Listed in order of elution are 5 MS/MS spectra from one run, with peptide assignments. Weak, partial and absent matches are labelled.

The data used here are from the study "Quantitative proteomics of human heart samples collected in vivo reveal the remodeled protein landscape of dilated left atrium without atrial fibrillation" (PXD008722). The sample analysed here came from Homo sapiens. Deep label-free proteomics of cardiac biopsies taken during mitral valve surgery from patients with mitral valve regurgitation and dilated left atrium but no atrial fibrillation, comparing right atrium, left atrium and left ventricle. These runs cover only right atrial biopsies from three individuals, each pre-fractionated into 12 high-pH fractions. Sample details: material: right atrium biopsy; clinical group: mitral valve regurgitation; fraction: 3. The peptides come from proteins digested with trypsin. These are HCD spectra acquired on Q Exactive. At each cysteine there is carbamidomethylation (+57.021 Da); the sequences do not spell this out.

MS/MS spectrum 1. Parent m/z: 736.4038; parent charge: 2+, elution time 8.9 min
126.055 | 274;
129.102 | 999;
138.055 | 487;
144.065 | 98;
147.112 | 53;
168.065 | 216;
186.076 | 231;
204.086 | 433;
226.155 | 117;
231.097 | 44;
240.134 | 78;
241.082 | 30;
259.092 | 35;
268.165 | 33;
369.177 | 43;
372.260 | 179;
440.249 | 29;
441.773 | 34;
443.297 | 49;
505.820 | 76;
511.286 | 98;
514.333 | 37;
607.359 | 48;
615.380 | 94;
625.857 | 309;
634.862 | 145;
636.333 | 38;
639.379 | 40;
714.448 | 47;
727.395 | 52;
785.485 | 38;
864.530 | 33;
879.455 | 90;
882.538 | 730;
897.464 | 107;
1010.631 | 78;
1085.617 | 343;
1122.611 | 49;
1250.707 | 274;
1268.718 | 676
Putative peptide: EEKPAVT[Glycan:O-HexNAc1]AAPKK
Probability: 90%
Formula: C64H110N16O23
Order not fixed by the main ion series: P10-K11
Annotation:
  129.102 y1-H2O
  138.055 ox HexNAc fragment
  144.065 ox HexNAc fragment
  147.112 y1
  168.065 ox HexNAc-2H2O
  186.076 ox HexNAc-H2O
  204.086 ox HexNAc
  226.155 internal-KP
  231.097 a2
  240.134 internal-AAP
  241.082 b2-H2O
  259.092 b2
  268.165 internal-PAV
  369.177 b3-H2O
  372.260 y3
  440.249 internal-PAVTA
  441.773 y9++
  443.297 y4
  505.820 y10++
  511.286 internal-PAVTAA
  514.333 y5
  615.380 y6
  634.862 Y0++
  636.333 b6-H2O
  714.448 y7
  785.485 y8
  864.530 y9-H2O
  879.455 b9-H2O
  882.538 y9
  897.464 b9
  1010.631 y10
  1122.611 b11
  1268.718 Y0

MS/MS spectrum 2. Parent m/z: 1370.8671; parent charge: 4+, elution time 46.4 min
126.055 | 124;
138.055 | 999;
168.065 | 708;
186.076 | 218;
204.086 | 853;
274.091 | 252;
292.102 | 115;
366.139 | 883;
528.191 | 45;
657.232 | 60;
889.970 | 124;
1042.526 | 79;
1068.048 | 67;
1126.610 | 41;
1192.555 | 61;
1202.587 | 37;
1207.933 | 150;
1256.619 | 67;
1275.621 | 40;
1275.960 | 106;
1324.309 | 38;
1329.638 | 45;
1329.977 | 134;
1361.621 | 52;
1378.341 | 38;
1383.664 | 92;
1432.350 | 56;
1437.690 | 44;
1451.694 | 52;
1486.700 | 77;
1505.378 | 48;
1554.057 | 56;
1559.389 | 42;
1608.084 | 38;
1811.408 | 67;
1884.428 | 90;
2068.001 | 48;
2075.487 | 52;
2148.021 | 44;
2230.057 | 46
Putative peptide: unassigned

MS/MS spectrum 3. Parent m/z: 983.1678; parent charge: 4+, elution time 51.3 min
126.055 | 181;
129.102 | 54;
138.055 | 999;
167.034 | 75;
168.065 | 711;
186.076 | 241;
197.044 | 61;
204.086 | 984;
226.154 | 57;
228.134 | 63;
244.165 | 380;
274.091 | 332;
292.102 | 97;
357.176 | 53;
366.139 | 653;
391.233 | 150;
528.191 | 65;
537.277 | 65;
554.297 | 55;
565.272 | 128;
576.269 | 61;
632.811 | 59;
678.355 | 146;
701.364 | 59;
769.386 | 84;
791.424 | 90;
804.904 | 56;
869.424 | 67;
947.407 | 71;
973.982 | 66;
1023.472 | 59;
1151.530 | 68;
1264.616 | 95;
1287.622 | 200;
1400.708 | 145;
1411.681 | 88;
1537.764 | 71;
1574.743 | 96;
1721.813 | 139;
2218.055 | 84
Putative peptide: no peptide assigned

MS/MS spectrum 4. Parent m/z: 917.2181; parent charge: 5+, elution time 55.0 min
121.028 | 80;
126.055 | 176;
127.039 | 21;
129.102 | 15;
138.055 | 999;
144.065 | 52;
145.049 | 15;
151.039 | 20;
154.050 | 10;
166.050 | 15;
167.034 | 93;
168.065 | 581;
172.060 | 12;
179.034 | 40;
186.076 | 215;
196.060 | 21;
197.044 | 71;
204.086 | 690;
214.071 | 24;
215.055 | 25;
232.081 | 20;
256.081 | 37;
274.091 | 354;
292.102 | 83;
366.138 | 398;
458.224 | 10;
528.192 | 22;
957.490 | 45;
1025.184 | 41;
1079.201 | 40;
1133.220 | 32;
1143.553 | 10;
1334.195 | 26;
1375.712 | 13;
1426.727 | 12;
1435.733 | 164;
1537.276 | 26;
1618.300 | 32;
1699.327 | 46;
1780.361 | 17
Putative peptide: unidentified

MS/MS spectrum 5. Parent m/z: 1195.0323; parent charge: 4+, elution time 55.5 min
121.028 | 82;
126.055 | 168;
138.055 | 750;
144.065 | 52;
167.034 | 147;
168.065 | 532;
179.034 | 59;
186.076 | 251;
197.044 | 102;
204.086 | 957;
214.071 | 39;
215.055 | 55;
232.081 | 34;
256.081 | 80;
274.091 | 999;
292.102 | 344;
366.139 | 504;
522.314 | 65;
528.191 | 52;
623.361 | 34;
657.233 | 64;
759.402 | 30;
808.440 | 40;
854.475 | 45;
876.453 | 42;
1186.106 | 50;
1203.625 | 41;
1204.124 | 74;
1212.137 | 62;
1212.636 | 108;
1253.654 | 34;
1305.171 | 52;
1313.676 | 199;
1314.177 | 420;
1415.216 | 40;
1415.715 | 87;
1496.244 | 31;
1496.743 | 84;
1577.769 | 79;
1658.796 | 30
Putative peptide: unidentified